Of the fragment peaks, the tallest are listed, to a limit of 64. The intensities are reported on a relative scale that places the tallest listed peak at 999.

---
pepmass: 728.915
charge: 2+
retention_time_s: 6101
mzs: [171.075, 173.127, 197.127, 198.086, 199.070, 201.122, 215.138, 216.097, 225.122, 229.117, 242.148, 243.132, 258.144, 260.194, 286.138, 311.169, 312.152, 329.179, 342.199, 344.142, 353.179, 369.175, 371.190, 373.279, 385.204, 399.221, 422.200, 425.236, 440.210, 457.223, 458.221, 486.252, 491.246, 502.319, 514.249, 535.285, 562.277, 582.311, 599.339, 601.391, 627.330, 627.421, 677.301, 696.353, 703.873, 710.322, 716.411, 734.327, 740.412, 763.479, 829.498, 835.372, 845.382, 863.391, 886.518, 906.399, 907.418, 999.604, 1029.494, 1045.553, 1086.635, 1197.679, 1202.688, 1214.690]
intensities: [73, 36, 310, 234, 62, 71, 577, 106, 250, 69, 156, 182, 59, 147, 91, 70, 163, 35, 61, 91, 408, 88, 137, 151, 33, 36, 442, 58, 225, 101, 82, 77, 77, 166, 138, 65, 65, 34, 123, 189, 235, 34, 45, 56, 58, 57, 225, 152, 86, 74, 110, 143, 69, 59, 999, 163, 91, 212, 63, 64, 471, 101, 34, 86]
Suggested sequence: no confident match
Measured neutral mass: 1455.815 Da

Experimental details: Sample: Nitrospira marina Nb-295. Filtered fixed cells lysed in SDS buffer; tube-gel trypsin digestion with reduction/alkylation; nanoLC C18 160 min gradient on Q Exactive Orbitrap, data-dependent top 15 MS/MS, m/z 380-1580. Conditions of this sample: strain: Nb-295; material: cells. The peptides come from proteins digested with trypsin. MS used: Q Exactive.